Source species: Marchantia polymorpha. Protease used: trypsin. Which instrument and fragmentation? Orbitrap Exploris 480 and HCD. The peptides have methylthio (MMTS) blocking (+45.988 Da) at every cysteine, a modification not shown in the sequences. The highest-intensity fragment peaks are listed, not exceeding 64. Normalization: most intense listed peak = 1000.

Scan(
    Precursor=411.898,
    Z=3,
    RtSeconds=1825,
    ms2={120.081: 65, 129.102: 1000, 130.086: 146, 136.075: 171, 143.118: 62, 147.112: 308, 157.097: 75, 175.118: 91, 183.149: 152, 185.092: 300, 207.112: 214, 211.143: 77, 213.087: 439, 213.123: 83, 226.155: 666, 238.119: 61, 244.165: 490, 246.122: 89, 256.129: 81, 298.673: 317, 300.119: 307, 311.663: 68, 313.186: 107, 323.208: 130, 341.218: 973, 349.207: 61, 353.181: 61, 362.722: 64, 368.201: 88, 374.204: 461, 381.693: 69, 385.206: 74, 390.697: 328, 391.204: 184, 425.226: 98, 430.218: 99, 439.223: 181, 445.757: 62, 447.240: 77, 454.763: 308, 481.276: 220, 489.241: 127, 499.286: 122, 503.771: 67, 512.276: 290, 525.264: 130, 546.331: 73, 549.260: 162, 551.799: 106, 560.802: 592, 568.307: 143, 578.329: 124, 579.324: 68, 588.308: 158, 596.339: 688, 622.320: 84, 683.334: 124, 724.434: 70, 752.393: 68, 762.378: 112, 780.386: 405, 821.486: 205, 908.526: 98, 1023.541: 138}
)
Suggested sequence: LPDSPKPSAPPK (0.99)
Calculated monoisotopic mass: 1232.6765 Da | Backbone bonds with an ion: 10 of 11 | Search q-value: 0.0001 | Precursor neutral mass: 1232.672 Da
Explained peaks: 147.112 is y1, 244.165 is y2, 341.218 is y3, 499.286 is y5, 596.339 is y6, 298.673 is y6++, 724.434 is y7, 362.722 is y7++, 821.486 is y8, 908.526 is y9, 454.763 is y9++, 1023.541 is y10, 512.276 is y10++, 560.802 is y11++, 374.204 is y11+++, 211.143 is b2, 368.201 is b7++, 447.240 is b9++, 129.102 is y1-H2O, 130.086 is y1-NH3, 226.155 is y2-H2O, 323.208 is y3-H2O, 481.276 is y5-H2O, 578.329 is y6-H2O, 445.757 is y9-H2O++, 551.799 is y11-H2O++, 183.149 is a2, 157.097 is internal-SP-CO, 185.092 is internal-SP, 213.087 is internal-PD, 238.119 is internal-PSA-H2O, 256.129 is internal-PSA, 300.119 is internal-PDS, 313.186 is internal-SPK, 353.181 is internal-PSAP, 525.264 is internal-PDSPK, 622.320 is internal-PDSPKP